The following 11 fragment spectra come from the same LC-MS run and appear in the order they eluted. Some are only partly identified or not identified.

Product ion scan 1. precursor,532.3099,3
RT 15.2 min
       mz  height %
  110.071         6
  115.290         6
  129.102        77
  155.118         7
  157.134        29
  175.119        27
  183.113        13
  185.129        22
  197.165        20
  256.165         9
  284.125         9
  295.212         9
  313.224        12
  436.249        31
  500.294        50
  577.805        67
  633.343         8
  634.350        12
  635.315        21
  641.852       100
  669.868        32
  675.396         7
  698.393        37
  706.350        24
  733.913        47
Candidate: KALPADAPRPGAFRK
ID confidence: fairly high
Share of listed intensity explained: 62%
Species: Caulobacter vibrioides
Assignments:
641.85: y12++
129.10: y1-H2O
500.29: y9++
733.91: y14++
698.39: y13++
157.13: int AL-CO
185.13: int AL
183.11: b2-NH3
313.22: b3
284.13: int PAD
295.21: b3-H2O
633.34: y12-NH3++
675.40: y6

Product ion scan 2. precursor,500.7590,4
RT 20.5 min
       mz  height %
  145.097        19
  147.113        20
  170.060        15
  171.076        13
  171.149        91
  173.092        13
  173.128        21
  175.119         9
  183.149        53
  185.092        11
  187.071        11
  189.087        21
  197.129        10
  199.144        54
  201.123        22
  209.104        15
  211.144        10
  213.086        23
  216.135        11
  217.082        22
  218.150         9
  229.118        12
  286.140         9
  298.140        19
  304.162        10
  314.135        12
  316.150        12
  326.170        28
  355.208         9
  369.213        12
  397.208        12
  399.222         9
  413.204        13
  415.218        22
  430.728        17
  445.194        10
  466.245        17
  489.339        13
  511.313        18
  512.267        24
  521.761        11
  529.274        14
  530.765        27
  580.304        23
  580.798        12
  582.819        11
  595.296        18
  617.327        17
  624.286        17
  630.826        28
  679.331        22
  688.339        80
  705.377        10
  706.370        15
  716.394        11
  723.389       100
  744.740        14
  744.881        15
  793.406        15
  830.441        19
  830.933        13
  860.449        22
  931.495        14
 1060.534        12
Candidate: VVTDPIDTVEAHPDRHAK
ID confidence: high
Share of listed intensity explained: 74%
Species: Caulobacter vibrioides
Assignments:
723.39: y6
171.15: a2
688.34: y12++
199.14: b2
183.15: int PI-CO
630.83: y11++
326.17: int DPI
530.77: y9++
512.27: b5
580.30: y10++
213.09: int DP
201.12: y2-NH3
217.08: int TD
679.33: y12-H2O++
415.22: b4
860.45: y7
189.09: int TD-CO
147.11: y1
298.14: int VTD-H2O
511.31: y4
430.73: y7++
466.25: y8++
209.10: int AH
744.88: y13++
793.41: y14++
529.27: y14+++
413.20: int VTDP
1060.53: y9
397.21: b4-H2O
314.14: int TDP
316.15: int VTD
229.12: int ID
521.76: y9-H2O++
185.09: int DP-CO
211.14: int PI
445.19: int DTVE
705.38: y6-H2O
218.15: y2
355.21: y3

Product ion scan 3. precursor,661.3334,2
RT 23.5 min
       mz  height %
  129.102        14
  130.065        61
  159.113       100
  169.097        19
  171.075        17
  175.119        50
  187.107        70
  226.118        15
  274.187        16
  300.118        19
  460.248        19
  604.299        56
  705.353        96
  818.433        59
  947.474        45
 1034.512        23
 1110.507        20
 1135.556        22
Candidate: SVTSEITGSGEVR
ID confidence: high
Share of listed intensity explained: 80%
Species: Caulobacter vibrioides
Assignments:
159.11: a2
705.35: y7
187.11: b2
818.43: y8
604.30: y6
175.12: y1
947.47: y9
1034.51: y10
1135.56: y11
460.25: y4
169.10: b2-H2O
274.19: y2

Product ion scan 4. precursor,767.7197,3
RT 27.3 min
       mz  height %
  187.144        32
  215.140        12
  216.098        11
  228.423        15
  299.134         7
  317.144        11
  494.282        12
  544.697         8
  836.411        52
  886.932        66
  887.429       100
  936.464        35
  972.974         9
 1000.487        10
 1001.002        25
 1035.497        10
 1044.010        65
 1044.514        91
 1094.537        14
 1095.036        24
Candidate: ITSGAVTGGFSEQKLESDRYR
ID confidence: fairly high
Share of listed intensity explained: 90%
Species: Caulobacter vibrioides
Assignments:
887.43: y15++ M+1
1044.51: y19++ M+1
886.93: y15++
1044.01: y19++
836.41: y14++
936.46: y16++
187.14: a2
1095.04: y20++ M+1
1094.54: y20++
215.14: b2
494.28: y3
216.10: int SGA
317.14: int TSGA
1000.49: y18++
1035.50: y19-NH3++

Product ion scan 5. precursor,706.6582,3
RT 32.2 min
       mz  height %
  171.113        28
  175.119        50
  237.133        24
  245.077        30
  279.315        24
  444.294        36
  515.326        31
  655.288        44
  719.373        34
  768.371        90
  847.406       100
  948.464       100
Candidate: HVMADTLEDSATGC[+57.0215]DAGIVR
ID confidence: fairly high
Share of listed intensity explained: 90%
Species: Caulobacter vibrioides
Assignments:
847.41: y8
948.46: y9
768.37: b7
175.12: y1
655.29: b6
444.29: y4
515.33: y5
245.08: int ED
171.11: int GI
237.13: b2

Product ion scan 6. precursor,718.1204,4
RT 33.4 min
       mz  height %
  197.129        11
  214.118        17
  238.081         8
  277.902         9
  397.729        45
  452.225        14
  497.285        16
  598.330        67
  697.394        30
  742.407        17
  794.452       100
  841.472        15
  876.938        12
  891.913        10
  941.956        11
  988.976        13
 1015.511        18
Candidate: NVEKGTIVFEDEDGSKVEVPVTGGHVK
ID confidence: fairly high
Share of listed intensity explained: 83%
Species: Caulobacter vibrioides
Assignments:
794.45: y8
598.33: y6
397.73: y8++
697.39: y7
742.41: b7
214.12: b2
497.29: y5
841.47: b8
988.98: b18++
876.94: y17++
197.13: int VP

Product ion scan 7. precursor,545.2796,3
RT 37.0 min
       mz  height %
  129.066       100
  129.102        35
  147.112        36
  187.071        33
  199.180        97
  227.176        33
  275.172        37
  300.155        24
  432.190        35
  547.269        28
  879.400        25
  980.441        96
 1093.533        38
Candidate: GAGEILLTSMDRDGAK
ID confidence: fairly high
Share of listed intensity explained: 94%
Species: Caulobacter vibrioides
Assignments:
129.07: b2
199.18: int IL-CO
980.44: y9
1093.53: y10
275.17: y3
147.11: y1
129.10: y1-H2O
227.18: int IL
187.07: int GE
547.27: y10++
879.40: y8
300.16: int GEI

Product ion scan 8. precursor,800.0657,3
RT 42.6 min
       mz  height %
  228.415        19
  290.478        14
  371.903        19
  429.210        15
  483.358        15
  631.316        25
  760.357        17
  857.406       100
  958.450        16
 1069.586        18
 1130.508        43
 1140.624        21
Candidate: LRQFFLTYAQGDTPEAEQQR
ID confidence: fairly high
Share of listed intensity explained: 79%
Species: Caulobacter vibrioides
Assignments:
857.41: y7
1130.51: y10
631.32: y5
1140.62: b9
1069.59: b8
760.36: y6
958.45: y8
429.21: y7++

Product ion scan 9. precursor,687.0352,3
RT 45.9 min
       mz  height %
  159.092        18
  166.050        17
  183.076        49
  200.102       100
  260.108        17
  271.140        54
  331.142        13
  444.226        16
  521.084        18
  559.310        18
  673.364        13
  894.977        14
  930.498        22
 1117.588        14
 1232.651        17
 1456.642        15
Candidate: AQAAMQLIDSGSAKDLAAAVK
ID confidence: fairly high
Share of listed intensity explained: 80%
Species: Caulobacter vibrioides
Assignments:
200.10: b2
271.14: b3
183.08: b2-NH3
930.50: y19++
559.31: y12++
1232.65: y13
260.11: int MQ
444.23: int AMQL
894.98: y18++
673.36: y14++
331.14: int AMQ

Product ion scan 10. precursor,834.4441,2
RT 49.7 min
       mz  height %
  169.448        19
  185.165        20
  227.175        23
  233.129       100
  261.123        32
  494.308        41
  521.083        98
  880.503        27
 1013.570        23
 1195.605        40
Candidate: VLPYWESDIAPHLK
ID confidence: low
Assignments:
494.31: y4
1195.61: y10
880.50: y8
185.17: a2

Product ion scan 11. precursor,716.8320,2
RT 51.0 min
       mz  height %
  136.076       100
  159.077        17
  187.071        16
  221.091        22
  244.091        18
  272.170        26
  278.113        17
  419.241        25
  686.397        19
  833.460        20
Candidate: YGGEEFAM[+15.9949]IFPR
ID confidence: fairly high
Share of listed intensity explained: 93%
Species: Caulobacter vibrioides
Assignments:
136.08: imm Y
272.17: y2
419.24: y3
221.09: b2
686.40: y6-CH4SO
244.09: int GGE
278.11: b3
159.08: int GE-CO
187.07: int GE

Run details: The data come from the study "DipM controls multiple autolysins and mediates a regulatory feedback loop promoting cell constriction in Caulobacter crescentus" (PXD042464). The sample analysed here came from Caulobacter vibrioides. Recorded for this sample: strain: NA1000 derivative; material: cells; extract: anti-FLAG co-immunoprecipitation after formaldehyde crosslinking. Proteins were subjected to digestion with trypsin. Mass spectrometer Q Exactive Plus, fragmentation HCD.